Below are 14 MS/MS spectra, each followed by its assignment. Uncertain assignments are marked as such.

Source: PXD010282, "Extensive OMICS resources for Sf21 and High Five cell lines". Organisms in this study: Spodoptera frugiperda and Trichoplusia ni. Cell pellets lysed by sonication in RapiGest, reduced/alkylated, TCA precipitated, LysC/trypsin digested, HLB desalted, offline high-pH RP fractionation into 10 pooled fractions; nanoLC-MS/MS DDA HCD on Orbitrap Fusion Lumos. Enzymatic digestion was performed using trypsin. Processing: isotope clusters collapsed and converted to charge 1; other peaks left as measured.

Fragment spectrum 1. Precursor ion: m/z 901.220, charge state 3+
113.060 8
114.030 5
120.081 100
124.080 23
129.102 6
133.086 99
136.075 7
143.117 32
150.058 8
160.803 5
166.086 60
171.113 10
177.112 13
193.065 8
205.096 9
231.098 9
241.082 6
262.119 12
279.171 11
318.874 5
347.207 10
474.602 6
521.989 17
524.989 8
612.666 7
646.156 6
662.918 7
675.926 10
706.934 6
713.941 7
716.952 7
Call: unassigned

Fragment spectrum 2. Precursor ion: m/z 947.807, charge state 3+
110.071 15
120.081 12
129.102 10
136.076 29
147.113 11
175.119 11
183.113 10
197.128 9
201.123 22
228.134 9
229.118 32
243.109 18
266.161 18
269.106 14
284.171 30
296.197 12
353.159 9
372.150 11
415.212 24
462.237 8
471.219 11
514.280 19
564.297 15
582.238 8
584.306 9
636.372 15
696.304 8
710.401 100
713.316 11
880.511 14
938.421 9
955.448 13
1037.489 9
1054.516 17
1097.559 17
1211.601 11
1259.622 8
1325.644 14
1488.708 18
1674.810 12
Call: IDINQEQNVISVYNNGC(+57.02)GIPVVMHK
Assignment confidence: high
Backbone bonds with an ion: 15 of 24; Stretches of unproven order: I1-D2, I3-Q5, E6-N8, S11-V12, G16-C17, G18-I19, P20-V21
Peak labels: y1 at 147.113 | y2 at 284.171 | y3 at 415.212 | y4 at 514.280 | y6 at 710.401 | y8 at 880.511 | y10 at 1097.559 | y11 at 1211.601 | y12 at 1325.644 | y13 at 1488.708 | y15 at 1674.810 | b2 at 229.118 | b5 at 584.306 | b8 at 955.448 | b9 at 1054.516 | y1-H2O at 129.102 | y2-H2O at 266.161 | b8-NH3 at 938.421 | b9-NH3 at 1037.489 | a2 at 201.123 | internal-PV at 197.128 | internal-IN at 228.134 | internal-NQ at 243.109 | internal-MH at 269.106 | internal-PVV at 296.197 | internal-NQE at 372.150 | internal-DINQ at 471.219 | internal-PVVMH at 564.297 | immonium H at 110.071 | immonium Y at 136.076

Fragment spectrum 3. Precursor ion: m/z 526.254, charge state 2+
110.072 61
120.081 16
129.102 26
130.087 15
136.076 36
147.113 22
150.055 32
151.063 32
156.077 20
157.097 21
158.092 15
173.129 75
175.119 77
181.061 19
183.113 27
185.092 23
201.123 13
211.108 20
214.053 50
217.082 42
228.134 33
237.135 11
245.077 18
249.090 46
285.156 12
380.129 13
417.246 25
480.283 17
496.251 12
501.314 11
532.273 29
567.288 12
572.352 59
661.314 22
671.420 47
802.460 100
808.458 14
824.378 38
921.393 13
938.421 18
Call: LNYEDIER
Assignment confidence: fairly high
Backbone bonds with an ion: 6 of 7; Stretches of unproven order: I6-E7
Peak labels: y1 at 175.119 | y3 at 417.246 | y4 at 532.273 | y5 at 661.314 | y6 at 824.378 | y7 at 938.421 | b2 at 228.134 | y1-NH3 at 158.092 | y7-NH3 at 921.393 | b2-NH3 at 211.108 | immonium Y at 136.076

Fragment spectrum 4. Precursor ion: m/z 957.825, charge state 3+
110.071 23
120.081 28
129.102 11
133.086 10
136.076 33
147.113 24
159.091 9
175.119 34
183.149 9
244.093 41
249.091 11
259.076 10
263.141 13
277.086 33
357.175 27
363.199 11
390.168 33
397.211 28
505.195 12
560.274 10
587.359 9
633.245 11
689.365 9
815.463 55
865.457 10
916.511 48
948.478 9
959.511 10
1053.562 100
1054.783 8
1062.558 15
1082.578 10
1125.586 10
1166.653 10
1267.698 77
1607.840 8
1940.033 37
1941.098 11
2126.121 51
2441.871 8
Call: M(+15.99)ELDQIWPLADYITLHTPLIESTR
Assignment confidence: high
Backbone bonds with an ion: 14 of 23; Stretches of unproven order: M1-E2, P8-L9, A10-I13, P18-E21, S22-T23
Peak labels: y1 at 175.119 | y3 at 363.199 | y7 at 815.463 | y8 at 916.511 | y9 at 1053.562 | y10 at 1166.653 | y11 at 1267.698 | y15^2 at 865.457 | y17 at 1940.033 | y18 at 2126.121 | b2 at 277.086 | b3 at 390.168 | b4 at 505.195 | b5 at 633.245 | b2-H2O at 259.076 | a2 at 249.091 | internal-DQ at 244.093 | internal-LDQ at 357.175 | internal-PLADY at 560.274 | immonium H at 110.071 | immonium Y at 136.076 | immonium W at 159.091

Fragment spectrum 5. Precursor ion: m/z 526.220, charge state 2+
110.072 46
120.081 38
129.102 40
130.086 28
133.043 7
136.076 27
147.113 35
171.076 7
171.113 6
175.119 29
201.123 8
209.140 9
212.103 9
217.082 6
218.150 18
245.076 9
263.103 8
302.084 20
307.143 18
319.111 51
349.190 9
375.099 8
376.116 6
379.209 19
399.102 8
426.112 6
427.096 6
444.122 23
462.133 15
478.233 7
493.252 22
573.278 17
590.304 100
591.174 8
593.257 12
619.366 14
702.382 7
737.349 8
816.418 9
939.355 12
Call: not identified

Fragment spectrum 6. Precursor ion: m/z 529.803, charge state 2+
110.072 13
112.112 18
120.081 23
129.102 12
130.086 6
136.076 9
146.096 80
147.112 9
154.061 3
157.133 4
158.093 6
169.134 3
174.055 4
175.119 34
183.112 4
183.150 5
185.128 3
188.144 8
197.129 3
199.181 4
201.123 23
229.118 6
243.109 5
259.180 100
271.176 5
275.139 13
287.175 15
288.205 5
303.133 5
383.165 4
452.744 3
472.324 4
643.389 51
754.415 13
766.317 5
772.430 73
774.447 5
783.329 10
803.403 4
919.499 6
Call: NSTINQLLR
Assignment confidence: low
Peak labels: y1 at 175.119 | y2 at 288.205 | y5 at 643.389 | b3 at 303.133 | y1-NH3 at 158.093 | y2-NH3 at 271.176 | a3 at 275.139

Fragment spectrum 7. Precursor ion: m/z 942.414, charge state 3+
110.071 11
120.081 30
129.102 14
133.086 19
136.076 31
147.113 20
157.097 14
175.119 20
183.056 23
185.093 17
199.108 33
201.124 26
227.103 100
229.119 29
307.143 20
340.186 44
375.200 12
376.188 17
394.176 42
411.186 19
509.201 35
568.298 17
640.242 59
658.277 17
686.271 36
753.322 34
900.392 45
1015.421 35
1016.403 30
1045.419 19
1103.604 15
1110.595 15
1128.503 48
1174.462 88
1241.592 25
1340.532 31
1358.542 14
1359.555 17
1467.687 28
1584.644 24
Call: SGPFC(+57.02)HPDFEPSPEILDFIMDSC(+57.02)K
Assignment confidence: high
Backbone bonds with an ion: 14 of 23; Stretches of unproven order: S1-H6, P7-F9, P11-S12, P13-E14
Peak labels: y1 at 147.113 | y2 at 307.143 | y3 at 394.176 | y4 at 509.201 | y5 at 640.242 | y6 at 753.322 | y7 at 900.392 | y8 at 1015.421 | y9 at 1128.503 | y10 at 1241.592 | y12 at 1467.687 | b6 at 686.271 | b9 at 1045.419 | b10 at 1174.462 | b12 at 1358.542 | b14 at 1584.644 | y1-H2O at 129.102 | b12-H2O at 1340.532 | a6 at 658.277 | internal-PS-CO at 157.097 | internal-PS at 185.093 | internal-EP-CO at 199.108 | internal-LD-CO at 201.124 | internal-EP at 227.103 | internal-LD at 229.119 | internal-PEI at 340.186 | internal-LDF at 376.188 | internal-EPSP at 411.186 | internal-PEILD at 568.298 | immonium H at 110.071 | immonium F at 120.081 | b12 13C at 1359.555

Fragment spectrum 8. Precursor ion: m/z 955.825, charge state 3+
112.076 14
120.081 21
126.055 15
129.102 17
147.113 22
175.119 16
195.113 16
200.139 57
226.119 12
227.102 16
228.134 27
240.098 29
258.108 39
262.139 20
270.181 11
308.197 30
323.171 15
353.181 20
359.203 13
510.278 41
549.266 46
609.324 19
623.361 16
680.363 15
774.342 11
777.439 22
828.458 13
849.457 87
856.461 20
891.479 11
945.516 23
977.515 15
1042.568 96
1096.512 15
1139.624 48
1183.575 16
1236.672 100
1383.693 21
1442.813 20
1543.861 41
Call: LQASGAMDPPQPEPPIPPPPALQNFQK
Assignment confidence: fairly high
Backbone bonds with an ion: 8 of 26; Stretches of unproven order: L1-D8, P9-Q11, P12-E13, P14-I16, P20-Q26
Peak labels: y1 at 147.113 | y8 at 945.516 | y9 at 1042.568 | y10 at 1139.624 | y11 at 1236.672 | y14 at 1543.861 | b8 at 774.342 | b11 at 1096.512 | y1-H2O at 129.102 | internal-PPI at 308.197 | internal-PPQ at 323.171 | internal-PPQPE at 549.266 | immonium F at 120.081

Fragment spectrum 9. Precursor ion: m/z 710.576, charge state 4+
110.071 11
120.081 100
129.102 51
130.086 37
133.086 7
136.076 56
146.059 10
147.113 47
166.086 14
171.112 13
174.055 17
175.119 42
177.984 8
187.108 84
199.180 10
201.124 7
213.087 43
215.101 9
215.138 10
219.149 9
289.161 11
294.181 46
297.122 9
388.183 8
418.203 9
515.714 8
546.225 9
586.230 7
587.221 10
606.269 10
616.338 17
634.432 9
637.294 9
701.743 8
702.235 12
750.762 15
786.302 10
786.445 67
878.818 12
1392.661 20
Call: HC(+57.02)HEESC(+57.02)SNMEVAQGALLGLVVENR
Assignment confidence: fairly high
Backbone bonds with an ion: 8 of 24; Stretches of unproven order: H1-V12, Q14-G15, A16-L18, G19-L20
Peak labels: y1 at 175.119 | y2 at 289.161 | y3 at 418.203 | y5 at 616.338 | y7 at 786.445 | b12^2 at 750.762 | b13^2 at 786.302 | b15^2 at 878.818 | b15^3 at 586.230 | immonium H at 110.071

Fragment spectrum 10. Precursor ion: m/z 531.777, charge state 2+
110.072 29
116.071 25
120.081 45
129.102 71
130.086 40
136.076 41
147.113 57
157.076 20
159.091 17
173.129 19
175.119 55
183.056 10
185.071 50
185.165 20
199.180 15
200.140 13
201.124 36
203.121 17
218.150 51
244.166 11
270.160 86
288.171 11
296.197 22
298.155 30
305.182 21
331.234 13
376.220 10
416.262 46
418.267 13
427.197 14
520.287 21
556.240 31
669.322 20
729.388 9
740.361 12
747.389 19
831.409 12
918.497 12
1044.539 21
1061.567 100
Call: unidentified

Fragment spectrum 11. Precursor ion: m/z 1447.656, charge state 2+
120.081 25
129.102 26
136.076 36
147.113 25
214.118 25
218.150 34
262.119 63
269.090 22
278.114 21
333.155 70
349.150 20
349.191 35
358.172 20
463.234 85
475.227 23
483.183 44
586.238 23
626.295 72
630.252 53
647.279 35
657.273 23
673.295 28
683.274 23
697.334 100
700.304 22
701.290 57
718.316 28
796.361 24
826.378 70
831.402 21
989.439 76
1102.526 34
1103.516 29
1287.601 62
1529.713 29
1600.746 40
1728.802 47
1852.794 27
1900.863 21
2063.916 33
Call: GDGGVNFALYGDGAANQGQLYEAYNMAK
Assignment confidence: high
Backbone bonds with an ion: 17 of 27; Stretches of unproven order: G1-F7, G11-D12, G13-A14, N16-Q17, G18-Q19
Peak labels: y1 at 147.113 | y2 at 218.150 | y3 at 349.191 | y4 at 463.234 | y5 at 626.295 | y6 at 697.334 | y7 at 826.378 | y8 at 989.439 | y9 at 1102.526 | y11 at 1287.601 | y13 at 1529.713 | y14 at 1600.746 | y16 at 1728.802 | y18 at 1900.863 | y19 at 2063.916 | b7 at 647.279 | b8 at 718.316 | b9 at 831.402 | y1-H2O at 129.102 | b4-H2O at 269.090 | b6-NH3 at 483.183 | b7-NH3 at 630.252 | b8-H2O at 700.304 | b8-NH3 at 701.290 | internal-VN at 214.118 | internal-NF at 262.119 | internal-YN at 278.114 | internal-NFA at 333.155 | internal-AYN at 349.150 | immonium F at 120.081 | immonium Y at 136.076

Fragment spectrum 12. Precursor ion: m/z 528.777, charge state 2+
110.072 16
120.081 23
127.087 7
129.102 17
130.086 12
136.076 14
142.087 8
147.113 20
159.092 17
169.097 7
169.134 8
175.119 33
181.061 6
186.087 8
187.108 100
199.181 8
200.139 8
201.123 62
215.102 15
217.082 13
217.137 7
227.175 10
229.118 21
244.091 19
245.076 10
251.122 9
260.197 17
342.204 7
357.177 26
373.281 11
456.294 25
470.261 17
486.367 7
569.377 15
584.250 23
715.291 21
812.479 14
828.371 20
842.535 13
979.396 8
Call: DEGWLPIAR
Assignment confidence: medium
Peak labels: y1 at 175.119 | y4 at 456.294 | y5 at 569.377 | y7 at 812.479 | b2 at 245.076 | a2 at 217.082 | immonium W at 159.092

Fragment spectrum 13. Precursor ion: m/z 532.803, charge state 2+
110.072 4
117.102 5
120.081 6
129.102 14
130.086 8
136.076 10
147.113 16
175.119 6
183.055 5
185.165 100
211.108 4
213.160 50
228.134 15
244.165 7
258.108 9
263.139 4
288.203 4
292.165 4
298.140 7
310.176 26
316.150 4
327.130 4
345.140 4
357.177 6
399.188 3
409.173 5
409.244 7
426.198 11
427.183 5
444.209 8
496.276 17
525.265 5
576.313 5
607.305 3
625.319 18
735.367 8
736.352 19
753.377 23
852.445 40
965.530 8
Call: VLVQESVYK
Assignment confidence: high
Backbone bonds with an ion: 8 of 8; Stretches of unproven order: none
Peak labels: y1 at 147.113 | y2 at 310.176 | y3 at 409.244 | y4 at 496.276 | y5 at 625.319 | y6 at 753.377 | y7 at 852.445 | y8 at 965.530 | b2 at 213.160 | y1-H2O at 129.102 | y1-NH3 at 130.086 | y2-H2O at 292.165 | y5-H2O at 607.305 | y6-H2O at 735.367 | y6-NH3 at 736.352 | a2 at 185.165 | internal-VQ at 228.134 | internal-QE at 258.108 | internal-VY at 263.139 | internal-ESV-H2O at 298.140 | internal-ESV at 316.150 | internal-QES-H2O at 327.130 | internal-QES at 345.140 | internal-VQE at 357.177 | internal-VQES at 444.209 | immonium Y at 136.076

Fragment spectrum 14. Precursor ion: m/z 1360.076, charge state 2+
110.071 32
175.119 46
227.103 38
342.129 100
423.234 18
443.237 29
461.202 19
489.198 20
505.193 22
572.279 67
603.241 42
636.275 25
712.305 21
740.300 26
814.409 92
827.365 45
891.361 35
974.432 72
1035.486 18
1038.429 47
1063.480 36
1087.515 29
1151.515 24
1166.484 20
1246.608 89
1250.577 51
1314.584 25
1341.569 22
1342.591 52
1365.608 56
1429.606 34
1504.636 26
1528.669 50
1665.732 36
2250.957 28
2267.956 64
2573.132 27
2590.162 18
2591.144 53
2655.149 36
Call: (-17.03)-QIVPEDFNHYDYIFGM(+15.99)DEANM(+15.99)R
Assignment confidence: low
Peak labels: y1 at 175.119 | y5 at 636.275 | b9 at 1063.480 | b11 at 1341.569 | b12 at 1504.636 | y4-CH4SO at 443.237 | y5-CH4SO at 572.279 | y8-CH4SO at 891.361 | y9-CH4SO at 1038.429 | y10-CH4SO at 1151.515 | y11-CH4SO at 1314.584 | y12-CH4SO at 1429.606 | a9 at 1035.486 | immonium H at 110.071